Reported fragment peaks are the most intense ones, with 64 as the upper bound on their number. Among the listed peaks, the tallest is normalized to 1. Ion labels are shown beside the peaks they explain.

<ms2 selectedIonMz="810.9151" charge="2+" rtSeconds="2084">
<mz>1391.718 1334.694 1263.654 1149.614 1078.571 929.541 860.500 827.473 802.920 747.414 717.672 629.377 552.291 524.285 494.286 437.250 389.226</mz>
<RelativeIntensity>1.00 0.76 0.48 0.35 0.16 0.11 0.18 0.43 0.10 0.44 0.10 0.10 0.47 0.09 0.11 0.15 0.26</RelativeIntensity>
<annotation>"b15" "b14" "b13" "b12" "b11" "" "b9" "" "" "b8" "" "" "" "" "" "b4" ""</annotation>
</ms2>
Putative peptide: LSHVGPGVLSMANAGPN (0.99)
PTMs: none
Molecular formula: C69H113N21O22S
Theoretical neutral mass: 1619.8090 Da
Error: +4.1 ppm
Cleavages seen: 8 of 16
Source protein: Photosynthetic NDH subunit of lumenal location 5, chloroplastic (PNSL5, Q9ASS6)
Residues: 179-195
Organism: Arabidopsis thaliana
Observed mass: 1619.816 Da
Specificity: one end was not made by the enzyme

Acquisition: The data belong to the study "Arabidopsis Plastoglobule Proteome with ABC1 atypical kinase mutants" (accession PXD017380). Sample: Arabidopsis thaliana. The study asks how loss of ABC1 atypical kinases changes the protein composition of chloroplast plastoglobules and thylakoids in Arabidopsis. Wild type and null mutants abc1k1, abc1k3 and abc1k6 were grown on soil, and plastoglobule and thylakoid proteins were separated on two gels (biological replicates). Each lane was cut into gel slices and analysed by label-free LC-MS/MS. The sample: strain: Col-0; time: 2.5 weeks growth; medium: soil, 16 hour photoperiod. Peptides were generated by digestion with trypsin. The mass spectrometer used for acquisition was Q Exactive.